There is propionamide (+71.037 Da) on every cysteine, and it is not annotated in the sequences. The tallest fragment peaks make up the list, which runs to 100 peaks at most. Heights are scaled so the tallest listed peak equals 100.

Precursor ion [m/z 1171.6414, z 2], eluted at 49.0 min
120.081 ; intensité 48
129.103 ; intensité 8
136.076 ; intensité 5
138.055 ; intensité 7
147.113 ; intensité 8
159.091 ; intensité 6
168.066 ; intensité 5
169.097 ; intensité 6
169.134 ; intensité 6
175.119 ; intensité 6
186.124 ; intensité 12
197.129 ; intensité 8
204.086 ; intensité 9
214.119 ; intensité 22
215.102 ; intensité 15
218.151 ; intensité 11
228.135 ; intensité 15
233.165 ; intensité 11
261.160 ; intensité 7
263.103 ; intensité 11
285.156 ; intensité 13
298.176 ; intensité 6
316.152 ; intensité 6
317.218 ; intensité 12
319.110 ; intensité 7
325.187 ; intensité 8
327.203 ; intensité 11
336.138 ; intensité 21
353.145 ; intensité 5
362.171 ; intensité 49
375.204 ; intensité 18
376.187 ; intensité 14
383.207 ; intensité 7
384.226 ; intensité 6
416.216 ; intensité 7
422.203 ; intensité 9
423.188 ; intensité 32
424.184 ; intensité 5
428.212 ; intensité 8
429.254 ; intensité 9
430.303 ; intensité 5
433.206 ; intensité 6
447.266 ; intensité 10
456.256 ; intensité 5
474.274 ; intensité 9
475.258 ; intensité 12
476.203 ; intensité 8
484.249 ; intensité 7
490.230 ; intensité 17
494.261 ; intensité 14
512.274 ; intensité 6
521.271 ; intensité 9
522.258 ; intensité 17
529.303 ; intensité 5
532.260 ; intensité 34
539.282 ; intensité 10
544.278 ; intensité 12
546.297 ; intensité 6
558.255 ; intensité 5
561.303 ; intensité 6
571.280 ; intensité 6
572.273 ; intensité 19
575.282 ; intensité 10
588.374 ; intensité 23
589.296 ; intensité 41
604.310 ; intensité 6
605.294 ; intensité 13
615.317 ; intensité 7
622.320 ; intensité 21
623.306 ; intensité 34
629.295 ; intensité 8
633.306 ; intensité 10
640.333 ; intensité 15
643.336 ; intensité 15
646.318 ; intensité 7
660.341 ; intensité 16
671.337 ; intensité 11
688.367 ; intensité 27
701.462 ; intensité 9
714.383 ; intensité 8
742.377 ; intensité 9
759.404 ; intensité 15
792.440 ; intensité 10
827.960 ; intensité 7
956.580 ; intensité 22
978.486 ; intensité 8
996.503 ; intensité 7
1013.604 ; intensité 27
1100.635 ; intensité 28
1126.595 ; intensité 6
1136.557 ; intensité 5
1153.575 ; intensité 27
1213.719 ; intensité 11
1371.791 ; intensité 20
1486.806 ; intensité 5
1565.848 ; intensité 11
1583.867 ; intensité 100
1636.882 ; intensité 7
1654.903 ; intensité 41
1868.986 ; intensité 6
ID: VDFINVAPDGTLSGPGTIGTIVAK [99%]
Modifications: none
Theoretical neutral mass: 2341.2529 Da
Explained intensity: 58%
Explained peaks: 120.081 -> imm(F) | 129.103 -> y1-H2O | 147.113 -> y1 | 169.097 -> AP internal | 186.124 -> NV-CO internal | 214.119 -> NV internal | 215.102 -> b2 | 218.151 -> y2 | 228.135 -> IN internal | 233.165 -> FI-CO internal | 261.160 -> FI internal | 263.103 -> DF internal | 285.156 -> NVA internal | 317.218 -> y3 | 327.203 -> INV internal | 362.171 -> b3 | 375.204 -> FIN internal | 376.187 -> DFI internal | 430.303 -> y4 | 474.274 -> FINV internal | 475.258 -> b4 | 490.230 -> DFIN internal | 561.303 -> a5 | 571.280 -> b5-H2O | 572.273 -> b5-NH3 | 588.374 -> y6 | 589.296 -> b5 | 671.337 -> b6-NH3 | 688.367 -> b6 | 701.462 -> y7 | 742.377 -> b7-NH3 | 759.404 -> b7 | 792.440 -> y17^2 | 827.960 -> y18^2 | 956.580 -> y10 | 1013.604 -> y11 | 1100.635 -> y12 | 1213.719 -> y13 | 1371.791 -> y15 | 1486.806 -> y16 | 1565.848 -> y17-H2O | 1583.867 -> y17 | 1636.882 -> y18-H2O | 1654.903 -> y18

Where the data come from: Enzymatic digestion was performed using trypsin. The mass spectrometer used for acquisition was Q Exactive.